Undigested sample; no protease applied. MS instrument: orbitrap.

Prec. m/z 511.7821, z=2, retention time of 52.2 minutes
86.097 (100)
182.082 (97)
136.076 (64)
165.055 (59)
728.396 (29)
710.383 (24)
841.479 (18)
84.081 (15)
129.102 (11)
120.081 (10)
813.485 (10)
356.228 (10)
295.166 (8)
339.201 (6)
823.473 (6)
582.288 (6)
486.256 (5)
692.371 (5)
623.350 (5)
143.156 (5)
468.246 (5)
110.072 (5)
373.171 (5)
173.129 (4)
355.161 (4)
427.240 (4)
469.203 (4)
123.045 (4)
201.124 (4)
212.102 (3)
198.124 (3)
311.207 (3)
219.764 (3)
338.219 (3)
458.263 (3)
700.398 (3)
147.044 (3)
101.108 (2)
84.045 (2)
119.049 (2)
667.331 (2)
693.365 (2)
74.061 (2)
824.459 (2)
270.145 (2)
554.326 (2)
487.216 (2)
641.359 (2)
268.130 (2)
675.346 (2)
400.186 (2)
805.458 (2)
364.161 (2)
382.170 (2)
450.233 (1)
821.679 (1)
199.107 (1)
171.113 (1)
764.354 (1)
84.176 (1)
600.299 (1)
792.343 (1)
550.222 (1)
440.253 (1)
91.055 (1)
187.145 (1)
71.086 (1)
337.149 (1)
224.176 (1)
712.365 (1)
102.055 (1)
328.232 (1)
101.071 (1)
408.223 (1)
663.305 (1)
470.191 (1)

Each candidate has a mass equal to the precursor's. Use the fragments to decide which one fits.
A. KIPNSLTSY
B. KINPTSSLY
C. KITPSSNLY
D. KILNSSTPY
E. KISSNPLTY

B fits best. The b and y ions that match come to 2 for A, 8 for B, 4 for C, 2 for D and 2 for E.

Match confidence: 99%
Assigned peaks:
- 74.061: immonium T
- 84.081: immonium K-NH3
- 86.097: immonium L/I
- 101.108: a1
- 136.076: immonium Y
- 171.113: internal-PT-CO
- 173.129: internal-SL-CO
- 182.082: y1
- 199.107: internal-PT
- 201.124: internal-SL
- 212.102: internal-NP
- 224.176: b2-H2O
- 295.166: y2
- 328.232: a3
- 338.219: b3-H2O
- 339.201: b3-NH3
- 356.228: b3
- 373.171: internal-PTSS
- 400.186: internal-NPTS
- 486.256: internal-PTSSL
- 554.326: b5
- 623.350: b6-H2O
- 641.359: b6
- 667.331: y6
- 700.398: a7
- 710.383: b7-H2O
- 728.396: b7
- 764.354: y7-NH3
- 813.485: a8
- 823.473: b8-H2O
- 824.459: b8-NH3
- 841.479: b8